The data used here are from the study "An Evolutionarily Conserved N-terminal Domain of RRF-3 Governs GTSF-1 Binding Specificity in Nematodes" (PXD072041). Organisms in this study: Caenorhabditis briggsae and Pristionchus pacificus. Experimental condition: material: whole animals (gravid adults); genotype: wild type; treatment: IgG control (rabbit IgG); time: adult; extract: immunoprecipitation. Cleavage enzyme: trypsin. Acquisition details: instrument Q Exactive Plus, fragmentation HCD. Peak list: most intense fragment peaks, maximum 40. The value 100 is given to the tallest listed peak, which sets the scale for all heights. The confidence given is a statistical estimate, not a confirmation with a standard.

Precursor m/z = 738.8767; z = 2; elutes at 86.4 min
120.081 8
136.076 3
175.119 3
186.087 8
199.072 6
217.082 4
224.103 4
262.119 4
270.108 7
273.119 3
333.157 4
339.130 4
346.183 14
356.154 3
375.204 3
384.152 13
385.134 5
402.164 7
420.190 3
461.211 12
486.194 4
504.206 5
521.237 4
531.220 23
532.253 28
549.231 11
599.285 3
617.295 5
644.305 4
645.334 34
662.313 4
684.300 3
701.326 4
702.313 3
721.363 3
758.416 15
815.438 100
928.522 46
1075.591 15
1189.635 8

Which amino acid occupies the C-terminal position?
R = arginine.

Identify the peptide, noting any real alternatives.
ESANFLGLLADNGR (confidence 0.99)

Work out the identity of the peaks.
{"120.081": "F immonium", "175.119": "y1", "186.087": "int. AN", "199.072": "b2-H2O", "217.082": "b2", "262.119": "int. NF", "270.108": "b3-H2O", "273.119": "int. SAN", "333.157": "int. ANF", "346.183": "y3", "375.204": "int. NFL", "384.152": "b4-H2O", "385.134": "b4-NH3", "402.164": "b4", "420.190": "int. SANF", "461.211": "y4", "521.237": "a5", "531.220": "b5-H2O", "532.253": "y5", "549.231": "b5", "644.305": "b6-H2O", "645.334": "y6", "662.313": "b6", "701.326": "b7-H2O", "702.313": "b7-NH3", "758.416": "y7", "815.438": "y8", "928.522": "y9", "1075.591": "y10", "1189.635": "y11"}